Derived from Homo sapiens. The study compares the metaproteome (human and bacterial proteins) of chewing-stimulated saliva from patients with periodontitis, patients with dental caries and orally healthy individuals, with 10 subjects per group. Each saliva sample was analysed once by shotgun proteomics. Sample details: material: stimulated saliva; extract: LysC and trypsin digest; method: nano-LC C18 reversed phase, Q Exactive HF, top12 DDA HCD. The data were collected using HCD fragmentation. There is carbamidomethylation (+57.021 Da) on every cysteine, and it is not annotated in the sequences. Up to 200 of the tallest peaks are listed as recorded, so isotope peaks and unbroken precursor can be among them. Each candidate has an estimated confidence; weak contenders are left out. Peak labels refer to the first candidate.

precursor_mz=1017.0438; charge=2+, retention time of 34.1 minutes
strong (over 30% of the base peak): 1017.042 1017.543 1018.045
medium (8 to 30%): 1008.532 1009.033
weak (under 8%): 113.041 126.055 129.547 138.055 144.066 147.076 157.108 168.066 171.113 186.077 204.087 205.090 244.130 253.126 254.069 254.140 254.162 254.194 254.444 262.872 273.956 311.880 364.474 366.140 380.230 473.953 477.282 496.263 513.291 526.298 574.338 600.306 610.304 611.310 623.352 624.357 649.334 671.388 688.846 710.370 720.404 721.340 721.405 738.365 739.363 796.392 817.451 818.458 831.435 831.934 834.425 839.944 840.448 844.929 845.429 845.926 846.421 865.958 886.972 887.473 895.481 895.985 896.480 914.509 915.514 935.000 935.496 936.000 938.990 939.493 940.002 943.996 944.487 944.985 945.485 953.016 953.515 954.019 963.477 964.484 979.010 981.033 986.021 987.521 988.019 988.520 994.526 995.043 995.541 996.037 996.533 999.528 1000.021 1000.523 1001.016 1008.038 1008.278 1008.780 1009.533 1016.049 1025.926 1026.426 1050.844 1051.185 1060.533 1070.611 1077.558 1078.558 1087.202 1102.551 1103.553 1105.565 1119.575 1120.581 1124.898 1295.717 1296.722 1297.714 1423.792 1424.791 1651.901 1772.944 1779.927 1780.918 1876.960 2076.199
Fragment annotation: 147.08 = y1 +Q | 244.13 = y2 +P | 526.30 = y5 +PGK | 623.35 = y6 +P | 720.40 = y7 +P | 817.45 = y8 +P | 914.51 = y9 +P | 1070.61 = y10 +R | 1295.72 = y12 +PQ | 1423.79 = y13 +Q | 1779.93 = y17 | 1876.96 = y18 +P | 938.99 = y18^2 | 254.16 = b2 +RP | 496.26 = b5 +QGG | 610.30 = b6 +N | 738.37 = b7 +Q | 963.48 = b9 +PQ | 1119.58 = b10 +R | 831.44 = b16^2 | 895.48 = b17^2 +K | 944.00 = b18^2 +P | 721.34 = b7-17 | 1102.55 = b10-17 | 600.31 = b11-17^2 | 1772.94 = b17-17 | 886.97 = b17-17^2 | 935.00 = b18-18^2 | 935.50 = b18-17^2 | 710.37 = a7 | 1008.04 = parent-18^2 | 1008.53 = parent-17^2 | 1017.04 = parent^2 | 380.23 = internal PPGK | 477.28 = internal PPPGK | 574.34 = internal PPPPGK | 611.31 = b6 13C | 624.36 = y6 13C | 721.41 = y7 13C | 739.36 = b7 13C | 818.46 = y8 13C | 831.93 = b16^2 13C | 887.47 = b17-17^2 13C | 895.99 = b17^2 13C | 896.48 = b17^2 13C2 | 915.51 = y9 13C | 936.00 = b18-17^2 13C | 939.49 = y18^2 13C | 940.00 = y18^2 13C2 | 1009.03 = parent-17^2 13C | 1009.53 = parent-17^2 13C2 | 1017.54 = parent^2 13C | 1018.05 = parent^2 13C2 | 1103.55 = b10-17 13C | 1120.58 = b10 13C | 1296.72 = y12 13C | 1424.79 = y13 13C | 1780.92 = y17 13C
Matches: {"RPQGGNQPQRPPPPPGKPQ": 0.99}
PTMs: none | Molecular formula: C88H141N31O25 | Calculated mass: 2032.0715 Da | Error: +0.8 ppm | Bonds covered: 14 of 18 | Source protein: Basic salivary proline-rich protein 4 (PRB4, P10163) | Residues: 40-58 | Species: Homo sapiens | Observed mass: 2032.073 Da